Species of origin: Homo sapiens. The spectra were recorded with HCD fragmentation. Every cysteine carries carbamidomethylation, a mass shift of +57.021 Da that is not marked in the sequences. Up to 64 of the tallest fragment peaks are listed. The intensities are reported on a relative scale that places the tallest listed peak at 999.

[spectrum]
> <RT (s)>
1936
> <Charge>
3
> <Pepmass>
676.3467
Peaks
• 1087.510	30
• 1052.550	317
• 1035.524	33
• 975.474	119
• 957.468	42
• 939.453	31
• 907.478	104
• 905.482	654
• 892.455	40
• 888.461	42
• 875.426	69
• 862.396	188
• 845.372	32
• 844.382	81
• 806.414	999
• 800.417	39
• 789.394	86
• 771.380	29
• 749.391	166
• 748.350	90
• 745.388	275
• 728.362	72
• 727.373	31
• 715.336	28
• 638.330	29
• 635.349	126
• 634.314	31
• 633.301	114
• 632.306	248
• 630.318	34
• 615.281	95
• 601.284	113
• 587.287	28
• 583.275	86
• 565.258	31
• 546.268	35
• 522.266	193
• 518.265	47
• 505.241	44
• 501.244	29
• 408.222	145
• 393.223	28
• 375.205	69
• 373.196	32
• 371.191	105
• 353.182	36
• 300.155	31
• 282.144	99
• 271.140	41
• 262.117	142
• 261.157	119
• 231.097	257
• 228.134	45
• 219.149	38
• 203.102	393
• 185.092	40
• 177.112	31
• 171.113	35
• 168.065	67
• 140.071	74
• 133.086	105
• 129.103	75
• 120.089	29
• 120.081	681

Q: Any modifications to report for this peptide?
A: No, none.

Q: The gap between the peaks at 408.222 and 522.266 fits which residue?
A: Observed 114.044, residue mass 114.043, matched to asparagine (N).

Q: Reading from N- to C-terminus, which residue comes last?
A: K (lysine).

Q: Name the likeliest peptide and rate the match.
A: TEPTTAFNLFVGNLNFNK (prob. 0.99)

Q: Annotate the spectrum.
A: 120.081 immonium F | 129.103 y1-H2O+ | 203.102 a2+ | 228.134 int NL | 231.097 b2+ | 261.157 y2+ | 262.117 int FN | 271.140 int VGN | 300.155 a3+ | 371.191 int PTTA | 375.205 y6++ | 408.222 y3+ | 505.241 y4-NH3+ | 518.265 y9-NH3++ | 522.266 y4+ | 583.275 b6-H2O+ | 601.284 b6+ | 632.306 int PTTAFN | 635.349 y5+ | 748.350 b7+ | 749.391 y6+ | 789.394 y7-NH3+ | 806.414 y7+ | 844.382 b8-H2O+ | 845.372 b8-NH3+ | 862.396 b8+ | 888.461 y8-NH3+ | 905.482 y8+ | 957.468 b9-H2O+ | 975.474 b9+ | 1035.524 y9-NH3+ | 1052.550 y9+

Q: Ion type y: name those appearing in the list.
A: y2, y3, y4, y5, y6, y7, y8 and y9.

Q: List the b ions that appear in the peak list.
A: b2, b6, b7, b8 and b9.

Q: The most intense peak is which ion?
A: The ion y7+ gives the peak at m/z 806.414; it corresponds to the last 7 residues (GNLNFNK), charge 1+.

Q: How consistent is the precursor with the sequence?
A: m/z calculated: 676.3459. Resulting error: +1.1 ppm.